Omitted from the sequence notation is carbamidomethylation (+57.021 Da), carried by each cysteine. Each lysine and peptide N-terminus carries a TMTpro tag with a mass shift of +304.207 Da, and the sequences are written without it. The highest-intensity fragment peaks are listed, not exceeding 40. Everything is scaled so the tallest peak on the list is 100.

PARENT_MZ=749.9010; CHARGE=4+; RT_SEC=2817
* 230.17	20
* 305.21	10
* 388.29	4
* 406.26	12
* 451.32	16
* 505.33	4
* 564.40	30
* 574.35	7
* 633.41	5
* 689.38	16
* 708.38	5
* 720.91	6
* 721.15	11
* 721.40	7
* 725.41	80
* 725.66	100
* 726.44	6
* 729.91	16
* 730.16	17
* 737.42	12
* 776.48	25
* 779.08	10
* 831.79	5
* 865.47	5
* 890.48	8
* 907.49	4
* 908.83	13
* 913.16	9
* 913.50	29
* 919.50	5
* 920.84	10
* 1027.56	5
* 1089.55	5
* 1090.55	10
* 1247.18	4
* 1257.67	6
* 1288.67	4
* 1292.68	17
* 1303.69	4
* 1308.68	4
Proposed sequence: TVS(+79.97)DNSLSNSRGEGKPDLK, 0.80; or TVSDNS(+79.97)LSNSRGEGKPDLK, 0.10
Localization is not certain.
Organism: Homo sapiens
Assignments (best match): 725.66 p-H3PO4^4 iso1; 725.41 p-H3PO4^4; 564.40 y2; 776.48 y4; 451.32 y1; 689.38 b4-H3PO4; 406.26 b1; 737.42 y15^3; 305.21 cleaved tag; 574.35 b3-H3PO4; 726.44 y8^2; 633.41 y6^2; 1247.18 y18-H3PO4^2; 505.33 b2

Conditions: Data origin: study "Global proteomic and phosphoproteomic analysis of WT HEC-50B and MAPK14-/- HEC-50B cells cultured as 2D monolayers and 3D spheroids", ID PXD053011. Sample from Homo sapiens. Conditions of this sample: strain: HEC-50B; material: cells; time: 12 days culture; extract: phosphopeptides (Fe-NTA enrichment); mixed conditions: wild type and MAPK14 knockout, 2D monolayer and 3D spheroid; fraction: 1. Digest: trypsin. Fragmentation by HCD; spectra measured on Orbitrap Exploris 480.